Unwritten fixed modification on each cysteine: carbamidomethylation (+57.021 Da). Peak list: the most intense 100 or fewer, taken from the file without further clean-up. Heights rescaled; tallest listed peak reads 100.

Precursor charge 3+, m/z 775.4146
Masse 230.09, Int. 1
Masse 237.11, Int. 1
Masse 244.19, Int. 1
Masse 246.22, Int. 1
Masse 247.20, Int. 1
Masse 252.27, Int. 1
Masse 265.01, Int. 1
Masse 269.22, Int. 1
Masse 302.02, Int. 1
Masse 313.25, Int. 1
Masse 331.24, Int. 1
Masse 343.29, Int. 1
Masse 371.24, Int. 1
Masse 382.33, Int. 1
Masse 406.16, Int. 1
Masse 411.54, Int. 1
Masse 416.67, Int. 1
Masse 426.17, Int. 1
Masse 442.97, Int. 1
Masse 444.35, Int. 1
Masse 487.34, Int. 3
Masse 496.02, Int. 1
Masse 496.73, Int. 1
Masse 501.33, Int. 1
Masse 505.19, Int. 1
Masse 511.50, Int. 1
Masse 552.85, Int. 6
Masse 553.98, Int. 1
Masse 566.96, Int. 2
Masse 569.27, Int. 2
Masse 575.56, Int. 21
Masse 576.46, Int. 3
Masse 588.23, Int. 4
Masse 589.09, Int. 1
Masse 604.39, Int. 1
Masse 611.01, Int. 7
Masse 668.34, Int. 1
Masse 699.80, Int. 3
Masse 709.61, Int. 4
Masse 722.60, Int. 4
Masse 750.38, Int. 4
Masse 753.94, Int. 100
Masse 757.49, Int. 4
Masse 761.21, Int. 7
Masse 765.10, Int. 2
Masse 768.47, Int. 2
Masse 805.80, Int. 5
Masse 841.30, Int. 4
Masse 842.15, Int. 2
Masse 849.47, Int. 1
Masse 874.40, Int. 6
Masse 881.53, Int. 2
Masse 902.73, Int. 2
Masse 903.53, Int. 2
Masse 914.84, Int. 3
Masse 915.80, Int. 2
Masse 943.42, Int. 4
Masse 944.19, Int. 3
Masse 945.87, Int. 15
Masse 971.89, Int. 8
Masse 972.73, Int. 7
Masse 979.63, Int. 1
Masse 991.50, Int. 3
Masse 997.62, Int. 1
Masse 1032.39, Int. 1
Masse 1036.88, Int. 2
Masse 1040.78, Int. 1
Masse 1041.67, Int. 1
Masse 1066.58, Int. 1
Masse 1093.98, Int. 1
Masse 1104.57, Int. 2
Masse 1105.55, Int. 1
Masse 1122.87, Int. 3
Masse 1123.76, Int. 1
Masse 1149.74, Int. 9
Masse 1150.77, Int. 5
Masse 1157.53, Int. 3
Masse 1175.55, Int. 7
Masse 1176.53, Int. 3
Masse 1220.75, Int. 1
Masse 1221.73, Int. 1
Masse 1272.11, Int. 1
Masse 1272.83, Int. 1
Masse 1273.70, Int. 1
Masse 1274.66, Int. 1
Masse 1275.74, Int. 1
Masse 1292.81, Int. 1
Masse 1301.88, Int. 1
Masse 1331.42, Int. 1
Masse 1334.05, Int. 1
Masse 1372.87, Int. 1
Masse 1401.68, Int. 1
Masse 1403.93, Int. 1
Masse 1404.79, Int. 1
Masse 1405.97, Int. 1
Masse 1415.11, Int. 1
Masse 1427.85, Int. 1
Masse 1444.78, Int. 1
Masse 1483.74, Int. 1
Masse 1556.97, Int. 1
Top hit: CTGGEVGATSALAPK(+43.01)IGPLGLSPK
ID confidence: 0.40
What each peak is:
552.85: b12++
575.56: y11++
588.23: b13++
611.01: y12++
722.60: b15++
750.38: y8-H2O
768.47: y8
991.50: b11
1104.57: b12
1105.55: b12 isotope
1149.74: y11
1150.77: y11 isotope
1157.53: b13-H2O
1175.55: b13
1176.53: b13 isotope

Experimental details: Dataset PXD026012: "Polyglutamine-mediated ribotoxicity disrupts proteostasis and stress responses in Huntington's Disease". The study's record names Homo sapiens and Mus musculus. Conditions of this sample: method: CID, ion trap MS/MS peak list (MaxQuant). The digesting enzyme was trypsin. Fragment masses are of low resolution, good to about 0.5 m/z.